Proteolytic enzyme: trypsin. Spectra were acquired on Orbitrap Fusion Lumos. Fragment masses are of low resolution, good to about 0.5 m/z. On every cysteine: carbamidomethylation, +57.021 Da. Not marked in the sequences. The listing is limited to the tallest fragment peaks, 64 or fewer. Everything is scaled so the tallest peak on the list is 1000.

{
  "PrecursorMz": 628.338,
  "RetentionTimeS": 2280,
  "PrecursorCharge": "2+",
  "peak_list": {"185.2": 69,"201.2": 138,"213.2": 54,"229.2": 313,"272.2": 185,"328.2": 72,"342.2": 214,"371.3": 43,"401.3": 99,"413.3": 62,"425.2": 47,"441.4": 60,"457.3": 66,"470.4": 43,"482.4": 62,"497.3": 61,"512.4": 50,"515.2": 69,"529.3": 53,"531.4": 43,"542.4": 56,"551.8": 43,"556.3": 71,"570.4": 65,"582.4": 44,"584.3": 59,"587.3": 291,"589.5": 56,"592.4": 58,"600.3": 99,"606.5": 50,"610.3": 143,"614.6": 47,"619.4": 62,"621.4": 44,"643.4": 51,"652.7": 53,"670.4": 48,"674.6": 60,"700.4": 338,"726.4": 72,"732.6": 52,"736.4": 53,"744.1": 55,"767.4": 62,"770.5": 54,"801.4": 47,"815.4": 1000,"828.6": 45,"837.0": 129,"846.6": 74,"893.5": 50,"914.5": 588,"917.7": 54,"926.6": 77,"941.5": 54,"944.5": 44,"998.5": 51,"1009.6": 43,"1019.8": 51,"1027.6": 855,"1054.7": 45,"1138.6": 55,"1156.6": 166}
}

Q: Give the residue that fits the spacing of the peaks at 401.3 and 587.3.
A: The gap equals 186.0 and corresponds to tryptophan (W), which has a residue mass of 186.1.

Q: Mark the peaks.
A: y2 272.2, y3 401.3, y4 587.3, y5 700.4, y6 815.4, y7 914.5, y8 1027.6, y9 1156.6, b2 229.2, b3 342.2, b4 441.4, b5 556.3, y8-H2O 1009.6, y9-H2O 1138.6, a2 201.2, a4 413.3, parent-H2O++ 619.4

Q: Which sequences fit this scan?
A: VELVDLWEPR
Assignment confidence: near certain